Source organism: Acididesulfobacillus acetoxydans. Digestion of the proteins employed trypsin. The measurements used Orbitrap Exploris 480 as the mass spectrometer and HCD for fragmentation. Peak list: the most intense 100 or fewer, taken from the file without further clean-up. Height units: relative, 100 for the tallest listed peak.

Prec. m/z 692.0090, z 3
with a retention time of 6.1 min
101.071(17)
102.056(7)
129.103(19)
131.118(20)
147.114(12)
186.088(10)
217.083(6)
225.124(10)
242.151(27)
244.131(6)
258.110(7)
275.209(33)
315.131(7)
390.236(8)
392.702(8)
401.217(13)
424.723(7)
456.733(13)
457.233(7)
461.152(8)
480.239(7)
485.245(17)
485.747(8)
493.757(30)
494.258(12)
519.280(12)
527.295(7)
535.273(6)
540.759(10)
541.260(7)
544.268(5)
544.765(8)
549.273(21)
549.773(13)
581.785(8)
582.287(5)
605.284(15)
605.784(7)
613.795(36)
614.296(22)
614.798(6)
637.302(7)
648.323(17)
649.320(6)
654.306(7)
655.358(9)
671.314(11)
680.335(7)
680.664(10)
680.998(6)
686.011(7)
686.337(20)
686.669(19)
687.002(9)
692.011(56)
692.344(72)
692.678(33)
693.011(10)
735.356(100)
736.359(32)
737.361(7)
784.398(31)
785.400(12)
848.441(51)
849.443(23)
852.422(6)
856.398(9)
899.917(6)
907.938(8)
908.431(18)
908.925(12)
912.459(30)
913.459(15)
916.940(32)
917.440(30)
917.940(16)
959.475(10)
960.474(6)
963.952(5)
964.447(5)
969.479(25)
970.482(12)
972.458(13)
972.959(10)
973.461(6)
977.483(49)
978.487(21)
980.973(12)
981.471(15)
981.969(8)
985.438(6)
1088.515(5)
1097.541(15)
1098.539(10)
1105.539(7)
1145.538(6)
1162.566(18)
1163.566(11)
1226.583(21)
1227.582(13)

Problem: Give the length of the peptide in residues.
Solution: Length: 17 residues.

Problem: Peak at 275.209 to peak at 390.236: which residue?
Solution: The gap amounts to 115.027; the matching residue is aspartate (D) at residue mass 115.027.

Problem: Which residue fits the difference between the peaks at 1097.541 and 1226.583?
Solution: The gap comes to 129.042. The residue that fits is glutamate (E), residue mass 129.043.

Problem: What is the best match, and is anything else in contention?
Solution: LQERQEQGQEISEEDKK
Confidence: confident

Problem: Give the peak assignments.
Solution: 735.356 y6 | 692.344 p^3 iso1 | 692.011 p^3 | 848.441 y7 | 977.483 y8 | 613.795 b10^2 | 692.678 p^3 iso2 | 275.209 y2 | 916.940 y15^2 | 736.359 y6 iso1 | 784.398 b6 | 917.440 y15^2 iso1 | 912.459 b7 | 242.151 b2 | 969.479 b8 | 849.443 y7 iso1 | 614.296 b10^2 iso1 | 1226.583 b10 | 978.487 y8 iso1 | 549.273 b9^2 | 686.337 p-NH3^3 | 686.669 p-NH3^3 iso1 | 129.103 y1-H2O | 1162.566 y10 | 908.431 y15-NH3^2 | 101.071 Q immonium | 648.323 y5 | 485.245 b8^2 | 917.940 y15^2 iso2 | 605.284 b10-NH3^2 | 1097.541 b9 | 913.459 b7 iso1 | 981.471 y16^2 iso1 | 1227.582 b10 iso1 | 456.733 b7^2 | 972.458 y16-NH3^2 | 549.773 b9^2 iso1 | 970.482 b8 iso1 | 785.400 b6 iso1 | 980.973 y16^2 | 908.925 y15-NH3^2 iso1 | 147.114 y1 | 519.280 y4 | 1163.566 y10 iso1 | 540.759 b9-NH3^2 | 959.475 y8-H2O | 1098.539 b9 iso1 | 972.959 y16-NH3^2 iso1 | 693.011 p^3 iso3 | 186.088 internal QG | 225.124 b2-NH3 | 687.002 p-NH3^3 iso2 | 655.358 b5 | 485.747 b8^2 iso1 | 390.236 y3 | 981.969 y16^2 iso2 | 581.785 y10^2 | 544.765 y9-NH3^2 | 461.152 internal SEED | 392.702 b6^2 | 907.938 y15-H2O^2 | 480.239 y8-H2O^2 | 102.056 E immonium | 605.784 b10-NH3^2 iso1 | 424.723 y7^2 | 258.110 internal QE | 527.295 b4 | 1105.539 y9 | 315.131 internal EQG | 457.233 b7^2 iso1 | 737.361 y6 iso2 | 637.302 y11-NH3^2 | 686.011 p-H2O^3 | 541.260 b9-NH3^2 iso1 | 973.461 y16-NH3^2 iso2 | 852.422 y14^2 | 614.798 b10^2 iso2 | 244.131 internal DK | 217.083 internal SE | 649.320 y5 iso1 | 960.474 y8-H2O iso1 | 1145.538 y10-NH3 | 544.268 y9-H2O^2 | 1088.515 y9-NH3 | 582.287 y10^2 iso1

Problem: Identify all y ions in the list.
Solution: y1, y2, y3, y4, y5, y6, y7, y8, y9, y10, y14, y15 and y16.